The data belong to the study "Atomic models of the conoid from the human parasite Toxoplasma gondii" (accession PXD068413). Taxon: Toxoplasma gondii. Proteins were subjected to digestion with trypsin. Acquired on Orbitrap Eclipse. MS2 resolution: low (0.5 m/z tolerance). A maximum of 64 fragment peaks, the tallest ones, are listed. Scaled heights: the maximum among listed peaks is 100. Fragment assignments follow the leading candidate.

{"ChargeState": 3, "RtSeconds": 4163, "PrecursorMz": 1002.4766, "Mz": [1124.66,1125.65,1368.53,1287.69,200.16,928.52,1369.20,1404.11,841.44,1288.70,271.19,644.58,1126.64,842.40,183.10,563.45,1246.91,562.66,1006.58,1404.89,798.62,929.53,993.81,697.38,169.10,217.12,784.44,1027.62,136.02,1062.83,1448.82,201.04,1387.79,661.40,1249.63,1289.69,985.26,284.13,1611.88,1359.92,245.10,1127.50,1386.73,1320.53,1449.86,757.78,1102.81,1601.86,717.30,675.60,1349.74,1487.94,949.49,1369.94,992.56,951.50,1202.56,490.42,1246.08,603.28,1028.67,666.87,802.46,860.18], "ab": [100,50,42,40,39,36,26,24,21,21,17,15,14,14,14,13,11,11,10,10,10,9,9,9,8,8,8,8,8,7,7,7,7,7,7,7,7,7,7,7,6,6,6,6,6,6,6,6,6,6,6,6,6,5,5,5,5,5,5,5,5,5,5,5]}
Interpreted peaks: b2-NH3 183.10 | b2 200.16 | y2-NH3 245.10 | b3 271.19 | y13^2+ 644.58 | a7 661.40 | y7 697.38 | b8 802.46 | y9 841.44 | y9 M+1 842.40 | b16^2+ 860.18 | y10 928.52 | y10 M+1 929.53 | y11 1027.62 | y11 M+1 1028.67 | y12 1124.66 | y12 M+1 1125.65 | y23^2+ 1202.56 | y24^2+ 1246.08 | y13 1287.69 | y13 M+1 1288.70 | y26^2+ 1368.53 | b13-NH3 1387.79 | y27^2+ 1404.11 | y16 1601.86
Best match: AQAPFSSLETEDKNTVYPVSGSSGFGSSR - almost certain
Chemical formula: C129H197N35O48
Calculated monoisotopic mass: 3004.4050 Da
Share of listed intensity explained: 63%
Bonds covered: 12 of 28
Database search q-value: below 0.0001
Protein match: Protoheme ferro-lyase, putative (TGME49_258650, S8GLF8)
Residues: 473-501
Organism: Toxoplasma gondii
Observed mass: 3004.408 Da
Residues the ladder does not order: A1-Q2, P4-F5, S7-L8, E9-K13, N14-V16, G21-S22, S23-R29